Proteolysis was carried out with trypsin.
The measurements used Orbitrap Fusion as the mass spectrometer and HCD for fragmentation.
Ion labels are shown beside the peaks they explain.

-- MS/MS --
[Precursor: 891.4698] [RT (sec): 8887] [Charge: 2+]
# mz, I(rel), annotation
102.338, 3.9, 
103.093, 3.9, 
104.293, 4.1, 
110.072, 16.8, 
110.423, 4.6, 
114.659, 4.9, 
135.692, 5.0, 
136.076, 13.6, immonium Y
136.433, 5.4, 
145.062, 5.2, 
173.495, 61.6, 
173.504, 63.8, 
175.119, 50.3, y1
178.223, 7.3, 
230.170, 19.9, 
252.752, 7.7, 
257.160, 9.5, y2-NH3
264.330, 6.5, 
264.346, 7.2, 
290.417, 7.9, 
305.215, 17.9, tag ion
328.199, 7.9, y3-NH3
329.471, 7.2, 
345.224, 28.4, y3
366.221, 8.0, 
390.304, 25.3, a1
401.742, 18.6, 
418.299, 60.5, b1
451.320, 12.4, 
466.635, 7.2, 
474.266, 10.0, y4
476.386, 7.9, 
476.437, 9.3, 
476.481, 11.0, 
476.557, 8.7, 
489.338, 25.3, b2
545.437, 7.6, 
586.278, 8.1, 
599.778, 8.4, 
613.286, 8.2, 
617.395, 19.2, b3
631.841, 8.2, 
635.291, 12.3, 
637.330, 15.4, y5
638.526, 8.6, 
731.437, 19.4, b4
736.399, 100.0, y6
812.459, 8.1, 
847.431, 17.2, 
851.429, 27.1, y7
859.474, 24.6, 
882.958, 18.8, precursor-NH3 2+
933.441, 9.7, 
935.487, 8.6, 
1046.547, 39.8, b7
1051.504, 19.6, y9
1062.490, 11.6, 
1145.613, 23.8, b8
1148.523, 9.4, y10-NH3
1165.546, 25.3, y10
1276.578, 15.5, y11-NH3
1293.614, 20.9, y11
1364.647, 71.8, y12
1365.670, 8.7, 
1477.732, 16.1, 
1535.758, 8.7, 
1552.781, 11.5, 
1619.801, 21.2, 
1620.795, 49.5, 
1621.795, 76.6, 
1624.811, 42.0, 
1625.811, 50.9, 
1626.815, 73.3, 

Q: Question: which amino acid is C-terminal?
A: R = arginine.

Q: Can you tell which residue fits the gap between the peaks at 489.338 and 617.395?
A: The match is glutamine (Q): gap 128.057, residue mass 128.059.

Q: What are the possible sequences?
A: [TMTpro]-LAQNAEDVYEAVR
Match probability: 99%